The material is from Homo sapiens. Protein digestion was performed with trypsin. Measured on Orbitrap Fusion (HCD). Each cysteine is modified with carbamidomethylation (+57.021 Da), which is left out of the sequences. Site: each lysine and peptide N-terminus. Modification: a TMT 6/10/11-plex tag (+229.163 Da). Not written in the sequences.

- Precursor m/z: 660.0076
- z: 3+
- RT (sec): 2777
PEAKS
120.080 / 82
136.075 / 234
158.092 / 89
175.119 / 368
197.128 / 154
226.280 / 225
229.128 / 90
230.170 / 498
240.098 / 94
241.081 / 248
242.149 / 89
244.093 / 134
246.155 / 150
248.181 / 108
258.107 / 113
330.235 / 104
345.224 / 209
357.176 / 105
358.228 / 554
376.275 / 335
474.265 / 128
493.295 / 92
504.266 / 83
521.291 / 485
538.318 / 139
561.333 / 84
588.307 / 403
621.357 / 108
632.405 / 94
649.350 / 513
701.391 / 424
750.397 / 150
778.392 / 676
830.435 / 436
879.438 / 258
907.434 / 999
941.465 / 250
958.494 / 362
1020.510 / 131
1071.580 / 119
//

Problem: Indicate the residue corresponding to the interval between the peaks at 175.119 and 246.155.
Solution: The residue mass of alanine (A) is 71.037, which matches the gap of 71.036.

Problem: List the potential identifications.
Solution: QYQEEIQELNEVAR
Est. probability: 99%

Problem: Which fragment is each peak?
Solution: {"907.434": "b_5+", "778.392": "b_4+", "358.228": "b_1+", "649.350": "b_3+", "230.170": "cleaved tag", "521.291": "b_2+", "830.435": "y_7+", "701.391": "y_6+", "588.307": "y_5+", "175.119": "y_1+", "958.494": "y_8+", "879.438": "a_5+", "941.465": "y_8-NH3+", "136.075": "immonium Y", "345.224": "y_3+", "246.155": "y_2+", "750.397": "a_4+", "244.093": "NE internal", "1020.510": "b_6+", "474.265": "y_4+", "1071.580": "y_9+", "258.107": "QE internal", "621.357": "a_3+", "357.176": "ELN internal", "330.235": "a_1+", "240.098": "QE-H2O internal", "493.295": "a_2+", "229.128": "y_2-NH3+", "158.092": "y_1-NH3+", "242.149": "IQ internal", "504.266": "b_2-NH3+"}

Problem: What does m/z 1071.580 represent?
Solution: Assignment for m/z 1071.580: y_9+, i.e. the last 9 residues (IQELNEVAR), charge 1+.

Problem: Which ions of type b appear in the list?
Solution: b1, b2, b3, b4, b5 and b6.

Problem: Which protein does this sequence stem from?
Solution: FGFR1 oncogene partner 2 (FGFR1OP2, Q9NVK5), residues 45 to 58.